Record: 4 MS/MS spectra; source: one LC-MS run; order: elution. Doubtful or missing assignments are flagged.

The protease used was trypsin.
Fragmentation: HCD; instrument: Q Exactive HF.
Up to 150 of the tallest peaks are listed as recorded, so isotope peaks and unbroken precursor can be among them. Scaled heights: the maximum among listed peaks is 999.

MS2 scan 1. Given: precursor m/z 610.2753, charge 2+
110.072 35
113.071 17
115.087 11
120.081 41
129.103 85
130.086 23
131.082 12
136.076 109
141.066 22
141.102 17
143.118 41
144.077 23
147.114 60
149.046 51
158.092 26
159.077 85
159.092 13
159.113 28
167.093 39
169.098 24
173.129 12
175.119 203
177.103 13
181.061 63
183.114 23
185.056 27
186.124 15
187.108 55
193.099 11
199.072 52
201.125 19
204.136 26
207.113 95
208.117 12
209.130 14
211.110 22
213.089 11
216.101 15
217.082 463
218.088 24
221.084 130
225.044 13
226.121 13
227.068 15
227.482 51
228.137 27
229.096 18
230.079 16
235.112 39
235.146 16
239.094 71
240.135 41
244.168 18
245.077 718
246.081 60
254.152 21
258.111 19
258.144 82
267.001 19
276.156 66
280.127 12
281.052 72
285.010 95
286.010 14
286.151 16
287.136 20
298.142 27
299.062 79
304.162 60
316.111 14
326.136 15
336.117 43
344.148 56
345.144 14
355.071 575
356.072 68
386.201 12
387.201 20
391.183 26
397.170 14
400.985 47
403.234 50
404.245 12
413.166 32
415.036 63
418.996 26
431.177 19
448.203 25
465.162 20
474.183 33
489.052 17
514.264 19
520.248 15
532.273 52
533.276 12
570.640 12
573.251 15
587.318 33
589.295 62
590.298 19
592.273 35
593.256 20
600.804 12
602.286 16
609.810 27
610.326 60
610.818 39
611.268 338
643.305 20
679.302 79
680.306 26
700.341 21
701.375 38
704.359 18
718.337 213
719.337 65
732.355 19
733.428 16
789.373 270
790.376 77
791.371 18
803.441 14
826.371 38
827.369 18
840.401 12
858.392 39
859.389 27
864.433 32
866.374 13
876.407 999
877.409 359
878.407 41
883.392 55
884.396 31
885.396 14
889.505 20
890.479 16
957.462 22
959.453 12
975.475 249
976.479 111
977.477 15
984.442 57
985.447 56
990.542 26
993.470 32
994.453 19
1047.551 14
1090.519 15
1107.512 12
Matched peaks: y1 +R (175.119); y2 +E (304.162); y3 +V (403.234); y4 +E (532.273); y5 +E(cam) (718.337); y6 +A (789.373); y7 +S (876.407); y8 +V (975.475); b2 +DE (245.077); b3 +V (344.148); b4 +S (431.177); y1-NH3 (158.092); y2-H2O (286.151); y2-NH3 (287.136); y3-NH3 (386.201); y4-H2O (514.264); y7-H2O (858.392); y8-H2O (957.462); b2-H2O (227.068); b3-H2O (326.136); b4-H2O (413.166); a2 (217.082); int(SA-CO) (131.082); int(SA-H2O) (141.066); int(SA) (159.077); int(VS-CO) (159.113); int(VS-H2O) (169.098); int(VS) (187.108); int(VSA-H2O) (240.135); int(AE(cam)) (258.111); int(VSA) (258.144); int(SAE(cam)E) (474.183); a2 M+1 (218.088); b2 M+1 (246.081); y4 M+1 (533.276); y5 M+1 (719.337); y6 M+1 (790.376); y7-H2O M+1 (859.389); y7 M+1 (877.409); y7 M+2 (878.407); y8 M+1 (976.479); y8 M+2 (977.477)
Possible sequences:
  DEVSAE(cam)EVER, 65%
  DEVSAEE(cam)VER, 10%
Localization is not certain.

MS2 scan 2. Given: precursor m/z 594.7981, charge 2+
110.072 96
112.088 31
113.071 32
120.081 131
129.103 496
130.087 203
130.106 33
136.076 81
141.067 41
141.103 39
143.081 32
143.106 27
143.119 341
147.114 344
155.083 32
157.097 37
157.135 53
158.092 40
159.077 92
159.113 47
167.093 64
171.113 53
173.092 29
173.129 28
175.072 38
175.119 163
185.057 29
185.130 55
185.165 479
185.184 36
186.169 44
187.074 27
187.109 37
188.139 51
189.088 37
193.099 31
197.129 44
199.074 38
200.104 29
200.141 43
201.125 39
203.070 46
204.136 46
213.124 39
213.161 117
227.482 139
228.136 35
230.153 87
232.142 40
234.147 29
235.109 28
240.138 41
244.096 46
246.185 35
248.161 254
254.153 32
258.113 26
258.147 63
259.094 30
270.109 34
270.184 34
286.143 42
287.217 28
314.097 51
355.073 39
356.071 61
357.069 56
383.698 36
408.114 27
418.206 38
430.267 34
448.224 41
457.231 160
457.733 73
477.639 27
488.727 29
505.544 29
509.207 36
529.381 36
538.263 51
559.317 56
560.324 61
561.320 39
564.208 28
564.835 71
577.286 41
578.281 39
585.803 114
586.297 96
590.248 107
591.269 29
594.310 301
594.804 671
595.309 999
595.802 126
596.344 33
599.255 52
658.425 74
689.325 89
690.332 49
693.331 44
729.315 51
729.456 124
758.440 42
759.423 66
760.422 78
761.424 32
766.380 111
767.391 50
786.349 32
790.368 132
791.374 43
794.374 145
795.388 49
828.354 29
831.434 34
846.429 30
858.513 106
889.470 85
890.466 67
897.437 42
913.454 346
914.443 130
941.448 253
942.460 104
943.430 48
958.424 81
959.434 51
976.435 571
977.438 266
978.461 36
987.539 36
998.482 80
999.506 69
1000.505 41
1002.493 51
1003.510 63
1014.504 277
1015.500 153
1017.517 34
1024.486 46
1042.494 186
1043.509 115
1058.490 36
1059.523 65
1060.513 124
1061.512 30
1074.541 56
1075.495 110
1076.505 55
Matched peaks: y1 +R (175.119); y2 +G (232.142); y4 +GE (418.206); y5 +D(cam) (590.248); y6 +V (689.325); y7 +T (790.368); y9 +GE (976.435); y9++ (488.727); y10 +V (1075.495); y10++ (538.263); b2 +LV (213.161); b3 +G (270.184); y1-NH3 (158.092); y9-H2O (958.424); y10-NH3 (1058.490); a2 (185.165); parent-H2O++ (585.803); parent-NH3++ (586.297); int(GEG) (244.096); int(VGE) (286.143); immonium R-NH3 (112.088); a2 M+1 (186.169); y6 M+1 (690.332); y7 M+1 (791.374); y9-H2O M+1 (959.434); y9 M+1 (977.438); y10 M+1 (1076.505)
Possible sequences:
  LVGETVD(cam)GEGR, 65%
  LVGETVDGE(cam)GR, 10%
Localization is not certain.

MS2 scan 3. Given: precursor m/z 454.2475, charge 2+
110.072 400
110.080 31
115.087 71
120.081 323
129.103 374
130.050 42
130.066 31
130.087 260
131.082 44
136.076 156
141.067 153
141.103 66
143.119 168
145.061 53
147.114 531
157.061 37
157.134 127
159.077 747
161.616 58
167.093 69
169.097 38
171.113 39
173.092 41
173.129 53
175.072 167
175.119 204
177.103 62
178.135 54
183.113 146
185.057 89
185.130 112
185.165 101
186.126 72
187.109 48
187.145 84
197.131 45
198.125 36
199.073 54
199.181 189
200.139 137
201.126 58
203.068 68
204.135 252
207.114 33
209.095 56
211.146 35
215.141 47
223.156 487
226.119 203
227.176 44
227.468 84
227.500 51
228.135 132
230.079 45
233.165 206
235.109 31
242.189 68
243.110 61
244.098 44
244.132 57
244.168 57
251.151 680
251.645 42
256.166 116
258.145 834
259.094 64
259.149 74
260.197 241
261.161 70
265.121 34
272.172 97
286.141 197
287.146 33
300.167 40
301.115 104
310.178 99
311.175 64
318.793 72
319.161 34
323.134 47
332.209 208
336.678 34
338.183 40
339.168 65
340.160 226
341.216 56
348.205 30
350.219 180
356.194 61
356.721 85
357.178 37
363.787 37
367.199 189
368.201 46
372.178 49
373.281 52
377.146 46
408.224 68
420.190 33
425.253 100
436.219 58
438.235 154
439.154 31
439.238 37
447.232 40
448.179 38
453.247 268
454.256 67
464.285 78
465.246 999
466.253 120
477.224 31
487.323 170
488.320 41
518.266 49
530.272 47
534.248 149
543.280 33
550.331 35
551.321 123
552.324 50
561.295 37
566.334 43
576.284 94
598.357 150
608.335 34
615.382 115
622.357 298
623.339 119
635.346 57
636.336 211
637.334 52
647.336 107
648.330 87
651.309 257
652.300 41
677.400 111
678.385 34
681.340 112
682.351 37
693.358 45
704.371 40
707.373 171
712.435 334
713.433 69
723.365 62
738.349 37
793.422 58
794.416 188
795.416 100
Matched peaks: y1 +K (147.114); y2 +G (204.135); y3 +Y (367.199); y4 +A (438.235); y5 +L (551.321); y6 +A (622.357); b2 +D(cam)L (286.141); b3 +A (357.178); b6 +LAY (704.371); y1-H2O (129.103); y1-NH3 (130.087); y2-H2O (186.126); y2-NH3 (187.109); b3-H2O (339.168); a1 (145.061); a2 (258.145); int(ALA) (256.166); immonium Y (136.076); a2 M+1 (259.149); b2 M+1 (287.146); y3 M+1 (368.201); y4 M+1 (439.238); y5 M+1 (552.324)
Possible sequences:
  D(cam)LALAYGK, 50%
  (cam)-DLALAYGK, 20%
Localization is not certain.

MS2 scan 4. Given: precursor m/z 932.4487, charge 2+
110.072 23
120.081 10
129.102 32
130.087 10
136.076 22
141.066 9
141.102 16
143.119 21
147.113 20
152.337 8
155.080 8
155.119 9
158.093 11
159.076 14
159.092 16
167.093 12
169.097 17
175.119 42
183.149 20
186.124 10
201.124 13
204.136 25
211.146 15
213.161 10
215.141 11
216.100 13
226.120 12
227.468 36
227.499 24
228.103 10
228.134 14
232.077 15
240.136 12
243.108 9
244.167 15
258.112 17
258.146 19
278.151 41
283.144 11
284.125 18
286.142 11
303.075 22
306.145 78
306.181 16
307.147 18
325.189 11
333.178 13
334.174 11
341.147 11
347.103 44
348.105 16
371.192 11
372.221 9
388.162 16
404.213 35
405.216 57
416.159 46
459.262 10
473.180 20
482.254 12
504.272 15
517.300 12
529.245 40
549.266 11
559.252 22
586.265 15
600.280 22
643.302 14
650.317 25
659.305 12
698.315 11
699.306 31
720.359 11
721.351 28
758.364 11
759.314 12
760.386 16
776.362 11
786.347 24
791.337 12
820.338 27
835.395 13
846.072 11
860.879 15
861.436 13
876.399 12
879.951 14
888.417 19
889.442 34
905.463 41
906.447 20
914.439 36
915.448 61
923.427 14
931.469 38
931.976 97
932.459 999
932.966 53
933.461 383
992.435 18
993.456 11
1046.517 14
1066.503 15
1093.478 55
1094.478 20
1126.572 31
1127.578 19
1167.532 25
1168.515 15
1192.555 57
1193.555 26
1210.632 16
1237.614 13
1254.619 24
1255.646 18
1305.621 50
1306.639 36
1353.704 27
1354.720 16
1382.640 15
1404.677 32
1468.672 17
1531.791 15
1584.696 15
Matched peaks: y1 +R (175.119); y7 (820.338); y9 +TA (992.435); y10 +T (1093.478); y11 +V (1192.555); y12 +I (1305.621); y13 +V (1404.677); b2 +(carb)-GM (232.077); b3 +D (347.103); b5 +IV (559.252); y1-NH3 (158.093); parent-H2O++ (923.427); b3 M+1 (348.105); y10 M+1 (1094.478); y11 M+1 (1193.555)
Possible sequences:
  (carb)-GMDIVIVTTANSDEEAR, 85%